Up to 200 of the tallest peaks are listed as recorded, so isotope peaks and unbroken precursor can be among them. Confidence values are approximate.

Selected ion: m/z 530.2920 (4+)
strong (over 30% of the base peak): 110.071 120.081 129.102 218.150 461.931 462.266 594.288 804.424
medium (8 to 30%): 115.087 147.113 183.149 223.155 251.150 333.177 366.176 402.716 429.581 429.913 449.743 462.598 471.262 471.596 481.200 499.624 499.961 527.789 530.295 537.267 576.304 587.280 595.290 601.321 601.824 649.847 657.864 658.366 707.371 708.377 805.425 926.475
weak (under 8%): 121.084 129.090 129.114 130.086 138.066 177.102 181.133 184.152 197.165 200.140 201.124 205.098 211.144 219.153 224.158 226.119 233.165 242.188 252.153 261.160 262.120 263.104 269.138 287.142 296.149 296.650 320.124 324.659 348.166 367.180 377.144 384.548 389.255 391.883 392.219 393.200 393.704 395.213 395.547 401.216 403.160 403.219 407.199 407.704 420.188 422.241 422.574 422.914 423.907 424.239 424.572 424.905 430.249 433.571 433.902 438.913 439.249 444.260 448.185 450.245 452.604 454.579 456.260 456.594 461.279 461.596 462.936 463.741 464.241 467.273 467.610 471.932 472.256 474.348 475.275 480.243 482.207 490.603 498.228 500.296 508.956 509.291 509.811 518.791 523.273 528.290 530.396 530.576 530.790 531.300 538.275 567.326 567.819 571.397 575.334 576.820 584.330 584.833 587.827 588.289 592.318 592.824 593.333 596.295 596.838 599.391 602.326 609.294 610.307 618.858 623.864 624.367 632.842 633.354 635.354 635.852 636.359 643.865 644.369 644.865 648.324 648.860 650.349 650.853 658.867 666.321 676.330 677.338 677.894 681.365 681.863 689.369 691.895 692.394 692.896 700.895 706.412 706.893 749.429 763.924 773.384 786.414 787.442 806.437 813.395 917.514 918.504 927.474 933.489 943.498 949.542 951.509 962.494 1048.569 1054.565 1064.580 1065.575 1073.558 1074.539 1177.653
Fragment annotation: y1 147.113, y2 218.150, y3 333.177, y4 480.243, y5 537.267, y5++ 269.138, y6 594.288, y7 707.371, y8 804.424, y8++ 402.716, y9 917.514, y10 1064.580, y11++ 596.838, b2 251.150, b3 366.176, b4 481.200, b5 609.294, b6 666.321, b7 813.395, b7++ 407.199, b8 926.475, b8++ 463.741, b9 1054.565, b9++ 527.789, b10++ 601.321, b10+++ 401.216, b11++ 657.864, b11+++ 438.913, b12+++ 471.262, b13+++ 508.956, y1-H2O 129.102, y1-NH3 130.086, y2-H2O 200.140, y2-NH3 201.124, y7-H2O 689.369, y8-H2O 786.414, b3-H2O 348.166, b5-H2O++ 296.149, b6-H2O++ 324.659, b10-H2O++ 592.318, b11-H2O++ 648.860, a2 223.155, internal GF-CO 177.102, internal LP-CO 183.149, internal GF 205.098, internal LP 211.144, internal FI-CO 233.165, internal IK 242.188, internal FI 261.160, internal GGF 262.120, internal FD 263.104, internal GFD 320.124, internal GGFD 377.144, internal FIK 389.255, internal PLGGF 472.256, internal PLGGFD 587.280, immonium H 110.071, immonium F 120.081, immonium F isotope 121.084, internal LP-CO isotope 184.152, y2 isotope 219.153, a2 isotope 224.158, b2 isotope 252.153, b5-H2O++ isotope 296.650, b3 isotope 367.180, y8++ isotope 403.219, b11+++ isotope 439.249, b8++ isotope 464.241, b12+++ isotope 471.596, b12+++ 2nd isotope 471.932, b4 isotope 482.207, b13+++ isotope 509.291, b9++ isotope 528.290, y5 isotope 538.275, b10-H2O++ isotope 592.824, y6 isotope 595.290, y6 2nd isotope 596.295, b10++ isotope 601.824, b10++ 2nd isotope 602.326, b11++ isotope 658.366, b11++ 2nd isotope 658.867, y7 isotope 708.377, y8 isotope 805.425, b8 isotope 927.474, y10 isotope 1065.575
Sequences that fit:
#1 HIDDKGFIKFLPLGGFDAK (99%)
Monoisotopic mass: 2117.1310 Da; Precursor error: +3.7 ppm; Bonds covered: 17 of 18; Precursor neutral mass: 2117.139 Da; Order taken from the database: H1-I2

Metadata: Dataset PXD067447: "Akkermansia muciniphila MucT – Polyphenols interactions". Taxonomy: Akkermansia muciniphila ATCC BAA-835. Experimental condition: strain: MucT (ATCC BAA-835); material: cells; medium: basal medium; treatment: vehicle control; time: 12 h. Peptides were generated by digestion with trypsin. Fragmentation: HCD; instrument: Orbitrap Exploris 480.